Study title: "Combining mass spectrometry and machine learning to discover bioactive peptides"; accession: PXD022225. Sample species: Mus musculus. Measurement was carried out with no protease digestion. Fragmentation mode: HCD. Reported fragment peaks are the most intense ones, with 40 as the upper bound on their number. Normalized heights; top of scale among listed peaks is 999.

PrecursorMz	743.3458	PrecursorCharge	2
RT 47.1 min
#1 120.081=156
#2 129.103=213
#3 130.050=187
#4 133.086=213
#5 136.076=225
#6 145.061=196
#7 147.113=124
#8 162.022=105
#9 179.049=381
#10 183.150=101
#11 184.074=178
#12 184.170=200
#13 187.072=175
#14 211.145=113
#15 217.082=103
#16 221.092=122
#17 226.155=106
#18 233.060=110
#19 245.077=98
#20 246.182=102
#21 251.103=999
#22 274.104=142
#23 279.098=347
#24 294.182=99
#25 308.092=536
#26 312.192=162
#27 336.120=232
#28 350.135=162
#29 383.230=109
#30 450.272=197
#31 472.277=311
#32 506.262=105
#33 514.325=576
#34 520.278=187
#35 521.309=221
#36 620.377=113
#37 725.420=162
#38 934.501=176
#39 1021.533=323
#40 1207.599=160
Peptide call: DYGESGEQVAGFVK (confidence 99%)
Molecular formula: C65H96N16O24
Calculated monoisotopic mass: 1484.6783 Da
Error: -0.9 ppm
Bond coverage: 9 of 13
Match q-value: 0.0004
Organism: Mus musculus
Neutral mass: 1484.677 Da
Ions assigned: 120.081 immonium F, 129.103 y1-18, 136.076 immonium Y, 147.113 y1, 246.182 y2, 251.103 a2, 274.104 int(GES), 279.098 b2, 336.120 b3, 350.135 int(YGE), 450.272 y4, 521.309 y5, 620.377 y6, 934.501 y9, 1021.533 y10, 1207.599 y12